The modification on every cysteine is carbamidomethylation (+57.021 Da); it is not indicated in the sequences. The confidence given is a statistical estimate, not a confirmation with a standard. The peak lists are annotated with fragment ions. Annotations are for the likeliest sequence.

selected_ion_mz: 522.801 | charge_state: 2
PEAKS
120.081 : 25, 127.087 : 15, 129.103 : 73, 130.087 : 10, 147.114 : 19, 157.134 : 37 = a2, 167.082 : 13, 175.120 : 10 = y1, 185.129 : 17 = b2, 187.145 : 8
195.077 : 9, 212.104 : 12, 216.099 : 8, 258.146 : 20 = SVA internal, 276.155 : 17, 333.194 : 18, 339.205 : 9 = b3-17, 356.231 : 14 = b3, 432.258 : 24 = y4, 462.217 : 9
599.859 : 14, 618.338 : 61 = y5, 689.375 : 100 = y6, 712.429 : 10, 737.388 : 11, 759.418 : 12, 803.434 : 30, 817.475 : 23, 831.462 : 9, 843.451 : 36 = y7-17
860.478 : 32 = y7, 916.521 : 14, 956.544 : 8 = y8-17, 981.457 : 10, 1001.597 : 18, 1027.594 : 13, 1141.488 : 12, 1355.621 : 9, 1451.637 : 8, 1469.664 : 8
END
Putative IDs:
1. ALK[Carbamyl]AWSVAR (90%)
Modifications: carbamylation on K3
Matched intensity: 46%
Order taken from the database: A1-L2, S6-A8

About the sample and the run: The sample is from Homo sapiens. Proteins were cut into peptides with trypsin. Instrument for these spectra: Orbitrap Exploris 480. The software merged each recognised isotope cluster into one peak at charge 1.